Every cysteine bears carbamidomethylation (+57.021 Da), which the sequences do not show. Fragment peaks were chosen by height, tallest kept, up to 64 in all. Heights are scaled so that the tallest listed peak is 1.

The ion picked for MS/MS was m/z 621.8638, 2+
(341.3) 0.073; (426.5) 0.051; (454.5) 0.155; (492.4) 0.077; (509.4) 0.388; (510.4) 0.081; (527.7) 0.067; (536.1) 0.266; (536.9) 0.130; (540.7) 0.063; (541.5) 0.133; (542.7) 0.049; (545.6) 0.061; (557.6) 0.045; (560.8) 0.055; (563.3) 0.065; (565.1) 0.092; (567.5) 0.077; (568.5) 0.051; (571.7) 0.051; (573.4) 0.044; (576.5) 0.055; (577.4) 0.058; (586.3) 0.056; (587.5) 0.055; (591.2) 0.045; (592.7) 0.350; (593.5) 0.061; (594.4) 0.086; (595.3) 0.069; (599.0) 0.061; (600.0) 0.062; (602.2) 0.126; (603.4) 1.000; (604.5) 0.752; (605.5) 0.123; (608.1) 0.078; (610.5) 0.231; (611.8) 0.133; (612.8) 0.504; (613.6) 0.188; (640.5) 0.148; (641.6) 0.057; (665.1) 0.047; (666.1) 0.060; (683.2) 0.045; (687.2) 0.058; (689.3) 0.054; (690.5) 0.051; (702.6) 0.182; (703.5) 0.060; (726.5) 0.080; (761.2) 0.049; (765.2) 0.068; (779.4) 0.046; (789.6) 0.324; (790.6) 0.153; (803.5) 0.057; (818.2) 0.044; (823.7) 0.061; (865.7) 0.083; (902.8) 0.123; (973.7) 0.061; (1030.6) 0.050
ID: GIVALSVPFSPR
Confidence: 99%
Elemental formula: C58H95N15O15
Calculated monoisotopic mass: 1241.7132 Da
Precursor error: -0.1 ppm
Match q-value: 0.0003
Neutral mass: 1241.713 Da
Residues the ladder does not order: G1-V3, P8-R12
Identified fragments: y5 603.4, prec-H2O²⁺ 612.8, y7 789.6, y6 702.6, b5 454.5, y7+i 790.6, b7 640.5, b6 541.5, y8 902.8, y9 973.7, y6+i 703.5, b7+i 641.6, a5 426.5, b6+i 542.7

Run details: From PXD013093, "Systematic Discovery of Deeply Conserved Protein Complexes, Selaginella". Organism(s): Selaginella moellendorffii. Sample details: run type: fraction series; material: green tissue; extract: native protein extract, size exclusion chromatography; fraction: SEC fraction 30. Enzyme used for proteolysis: trypsin. Instrument: Orbitrap Fusion Lumos. Fragments were measured at unit resolution, so match them within 0.5 m/z.